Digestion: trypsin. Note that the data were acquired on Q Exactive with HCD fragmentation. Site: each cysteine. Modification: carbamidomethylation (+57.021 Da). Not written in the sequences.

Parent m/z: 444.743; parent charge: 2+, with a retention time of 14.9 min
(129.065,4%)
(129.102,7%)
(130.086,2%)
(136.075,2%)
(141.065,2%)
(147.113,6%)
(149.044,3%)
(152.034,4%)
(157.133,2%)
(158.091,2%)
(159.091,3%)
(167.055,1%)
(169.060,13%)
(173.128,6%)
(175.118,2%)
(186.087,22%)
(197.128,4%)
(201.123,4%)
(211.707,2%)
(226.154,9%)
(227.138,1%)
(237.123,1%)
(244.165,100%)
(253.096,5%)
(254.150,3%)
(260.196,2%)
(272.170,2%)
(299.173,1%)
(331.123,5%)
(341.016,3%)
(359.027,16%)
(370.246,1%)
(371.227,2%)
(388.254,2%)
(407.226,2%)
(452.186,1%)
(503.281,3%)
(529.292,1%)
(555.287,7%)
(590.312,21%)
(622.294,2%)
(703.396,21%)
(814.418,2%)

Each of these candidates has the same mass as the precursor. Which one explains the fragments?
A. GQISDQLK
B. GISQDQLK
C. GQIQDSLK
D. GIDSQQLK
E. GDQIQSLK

A: GQISDQLK. The counts of b and y ions that match are 8 for A, 4 for B, 6 for C, 3 for D and 2 for E.

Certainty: almost certain
Labelled peaks: 129.102 (y_1-H2O) | 130.086 (y_1-NH3) | 147.113 (y_1) | 158.091 (a_2) | 169.060 (b_2-NH3) | 186.087 (b_2) | 260.196 (y_2) | 299.173 (b_3) | 331.123 (int(SDQ)) | 370.246 (y_3-H2O) | 371.227 (y_3-NH3) | 388.254 (y_3) | 407.226 (y_7-H2O²⁺) | 503.281 (y_4) | 590.312 (y_5) | 703.396 (y_6)